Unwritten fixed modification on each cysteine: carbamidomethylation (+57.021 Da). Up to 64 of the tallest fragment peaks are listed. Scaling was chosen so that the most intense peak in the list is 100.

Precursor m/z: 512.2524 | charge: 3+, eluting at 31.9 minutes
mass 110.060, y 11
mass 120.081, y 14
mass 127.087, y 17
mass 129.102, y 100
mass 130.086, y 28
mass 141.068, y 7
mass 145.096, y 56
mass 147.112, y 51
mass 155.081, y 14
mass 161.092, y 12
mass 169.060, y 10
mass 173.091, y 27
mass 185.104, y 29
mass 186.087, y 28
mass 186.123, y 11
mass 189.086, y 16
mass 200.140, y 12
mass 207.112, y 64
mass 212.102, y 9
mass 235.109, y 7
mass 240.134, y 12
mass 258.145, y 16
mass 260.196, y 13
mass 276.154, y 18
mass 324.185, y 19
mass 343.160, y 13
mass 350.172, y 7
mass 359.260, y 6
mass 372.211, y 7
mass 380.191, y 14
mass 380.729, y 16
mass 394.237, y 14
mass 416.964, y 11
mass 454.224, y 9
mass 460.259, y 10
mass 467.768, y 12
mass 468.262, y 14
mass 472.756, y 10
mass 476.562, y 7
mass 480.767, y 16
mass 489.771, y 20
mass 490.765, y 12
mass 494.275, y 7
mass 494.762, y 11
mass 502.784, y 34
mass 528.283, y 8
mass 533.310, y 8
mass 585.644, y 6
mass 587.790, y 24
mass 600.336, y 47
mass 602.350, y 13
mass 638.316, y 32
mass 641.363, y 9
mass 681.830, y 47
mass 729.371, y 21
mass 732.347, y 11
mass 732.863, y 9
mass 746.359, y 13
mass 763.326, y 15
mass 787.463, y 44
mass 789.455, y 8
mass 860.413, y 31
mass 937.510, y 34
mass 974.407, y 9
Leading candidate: ATSTGEKMEPNIEK (near certain, 99%)
Monoisotopic mass: 1533.7345 Da
Mass error: +0.6 ppm
Backbone bonds with an ion: 10 of 13
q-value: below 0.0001
From protein: Iron hydroxamate-binding lipoprotein (BATR1942_19455, A0ABM5M3R6)
Species: Bacillus atrophaeus
Residues whose order the peaks leave open: G5-E6, P10-I12
Fragment matches:
- 147.112: y1 +K
- 276.154: y2 +E
- 600.336: y5 +PNI
- 729.371: y6 +E
- 860.413: y7 +M
- 494.762: y8++ +K
- 587.790: y10++ +GE
- 638.316: y11++ +T
- 681.830: y12++ +S
- 732.347: y13++ +T
- 173.091: b2 +AT
- 129.102: y1-H2O
- 130.086: y1-NH3
- 258.145: y2-H2O
- 372.211: y3-NH3
- 155.081: b2-H2O
- 343.160: b4-H2O
- 145.096: a2

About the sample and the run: Origin (species): Bacillus atrophaeus ATCC 9372. The sample: strain: ATCC 9372; material: spores; extract: SDS-PAGE single band, trypsin digest. Peptides were produced with trypsin as the protease. These spectra were measured on Q Exactive HF.